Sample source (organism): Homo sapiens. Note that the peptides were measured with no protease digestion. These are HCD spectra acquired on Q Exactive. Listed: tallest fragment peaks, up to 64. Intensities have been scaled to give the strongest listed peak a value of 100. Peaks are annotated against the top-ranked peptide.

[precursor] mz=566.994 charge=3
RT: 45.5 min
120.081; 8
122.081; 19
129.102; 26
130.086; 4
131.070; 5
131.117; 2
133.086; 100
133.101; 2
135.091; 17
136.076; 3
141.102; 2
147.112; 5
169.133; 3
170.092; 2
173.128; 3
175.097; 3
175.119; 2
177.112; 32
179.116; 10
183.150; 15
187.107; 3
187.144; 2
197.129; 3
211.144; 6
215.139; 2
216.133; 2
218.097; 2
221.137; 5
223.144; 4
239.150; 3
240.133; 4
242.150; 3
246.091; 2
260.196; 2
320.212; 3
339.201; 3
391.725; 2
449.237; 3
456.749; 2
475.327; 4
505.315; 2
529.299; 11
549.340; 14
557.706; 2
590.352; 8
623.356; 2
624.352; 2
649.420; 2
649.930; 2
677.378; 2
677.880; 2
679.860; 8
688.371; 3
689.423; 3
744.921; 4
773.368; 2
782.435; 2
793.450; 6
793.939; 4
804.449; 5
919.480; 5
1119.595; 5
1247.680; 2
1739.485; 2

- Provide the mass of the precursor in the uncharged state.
  A neutral mass of 1697.960 Da follows from (m/z − 1.00728) × 3.

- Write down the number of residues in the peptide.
  15 residues in total.

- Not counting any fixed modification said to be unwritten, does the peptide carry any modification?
  Nope.

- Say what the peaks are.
  147.112 y1 +K, 260.196 y2 +L, 475.327 y4 +SK, 590.352 y5 +D, 689.423 y6 +V, 804.449 y7 +D, 919.480 y8 +D, 1119.595 y10 +SI, 1247.680 y11 +K, 624.352 y11 2+, 688.371 y12 2+ +Q, 744.921 y13 2+ +I, 793.450 y14 2+ +P, 529.299 y14 3+, 211.144 b2 +LP, 129.102 y1-H2O, 130.086 y1-NH3, 679.860 y12-NH3 2+, 183.150 a2, 339.201 int(PIQ)

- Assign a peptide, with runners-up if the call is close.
  1. LPIQKSIDDVDSKLK - 0.99